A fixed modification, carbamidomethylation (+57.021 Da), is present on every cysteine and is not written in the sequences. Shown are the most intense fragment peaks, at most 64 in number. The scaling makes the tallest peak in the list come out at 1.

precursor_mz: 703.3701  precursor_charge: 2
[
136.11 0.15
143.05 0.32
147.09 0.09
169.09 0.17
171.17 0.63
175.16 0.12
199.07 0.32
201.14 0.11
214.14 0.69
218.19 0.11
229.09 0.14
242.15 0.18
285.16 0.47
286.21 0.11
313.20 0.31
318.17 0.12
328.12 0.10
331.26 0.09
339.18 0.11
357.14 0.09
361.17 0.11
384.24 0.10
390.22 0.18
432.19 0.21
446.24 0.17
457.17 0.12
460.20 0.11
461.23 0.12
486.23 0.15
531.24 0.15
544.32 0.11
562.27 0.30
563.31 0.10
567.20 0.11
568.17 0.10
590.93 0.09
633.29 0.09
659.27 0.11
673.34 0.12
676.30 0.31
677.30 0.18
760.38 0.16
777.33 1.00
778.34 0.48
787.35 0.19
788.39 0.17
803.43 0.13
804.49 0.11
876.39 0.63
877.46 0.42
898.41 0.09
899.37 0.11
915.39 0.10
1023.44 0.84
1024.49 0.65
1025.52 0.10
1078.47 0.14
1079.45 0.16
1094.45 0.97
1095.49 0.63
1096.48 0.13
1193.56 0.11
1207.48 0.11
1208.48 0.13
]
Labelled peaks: 171.17 [a2] | 199.07 [b2] | 313.20 [y3-H2O] | 787.35 [y7] | 446.24 [y4] | 136.11 [Imm-Y] | 1078.47 [y9] | 673.34 [y6] | 218.19 [y2] | 201.14 [y2-NH3] | 1207.48 [y10] | 915.39 [y8] | 328.12 [b3] | 898.41 [y8-NH3] | 147.09 [y1] | 331.26 [y3]
Top hit: VVEYQNNLDIAK (0.90)
Modified residues: none
Elemental formula: C62H100N16O21
Calculated mass: 1404.7249 Da
Precursor error: +0.5 ppm
Bonds covered: 9 of 11
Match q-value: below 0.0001
Protein's organism: Trichodesmium erythraeum
Precursor neutral mass: 1404.726 Da
Stretches of unproven order: N7-L8

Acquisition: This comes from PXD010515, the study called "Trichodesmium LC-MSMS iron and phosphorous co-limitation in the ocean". The biological source of the sample is Trichodesmium erythraeum IMS101. Experimental condition: strain: IMS101. Protein digestion was performed with trypsin. Mass spectrometer: Orbitrap Fusion. Fragment masses are of low resolution, good to about 0.5 m/z.